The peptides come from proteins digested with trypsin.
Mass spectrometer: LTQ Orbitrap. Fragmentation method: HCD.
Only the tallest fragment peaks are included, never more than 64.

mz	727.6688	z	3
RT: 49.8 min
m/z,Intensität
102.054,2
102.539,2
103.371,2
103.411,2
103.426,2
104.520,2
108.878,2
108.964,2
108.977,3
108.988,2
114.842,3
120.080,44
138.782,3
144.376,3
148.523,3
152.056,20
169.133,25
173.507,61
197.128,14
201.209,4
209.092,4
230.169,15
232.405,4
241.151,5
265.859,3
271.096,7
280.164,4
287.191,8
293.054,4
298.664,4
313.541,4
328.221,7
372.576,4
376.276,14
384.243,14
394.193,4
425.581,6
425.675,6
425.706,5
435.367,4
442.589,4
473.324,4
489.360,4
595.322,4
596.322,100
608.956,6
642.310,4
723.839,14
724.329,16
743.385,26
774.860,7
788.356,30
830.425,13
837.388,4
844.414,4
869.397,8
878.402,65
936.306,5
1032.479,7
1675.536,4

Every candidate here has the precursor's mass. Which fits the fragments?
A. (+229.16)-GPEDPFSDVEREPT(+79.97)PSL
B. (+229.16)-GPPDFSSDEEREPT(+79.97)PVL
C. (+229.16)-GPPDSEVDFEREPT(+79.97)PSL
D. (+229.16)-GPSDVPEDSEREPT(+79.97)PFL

The answer is B. Counting the matched b and y ions gives 2 for A, 9 for B, 3 for C and 2 for D.

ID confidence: near certain
Annotated peaks: Imm-E at 102.05 | Imm-F at 120.08 | PV-CO internal at 169.13 | PV internal at 197.13 | tag ion at 230.17 | b1+ at 287.19 | y3+ at 328.22 | b2+ at 384.24 | b4+ at 596.32 | b11++ at 723.84 | b5+ at 743.39 | b12++ at 788.36 | b6+ at 830.43 | b14-H3PO4++ at 878.40 | b8+ at 1032.48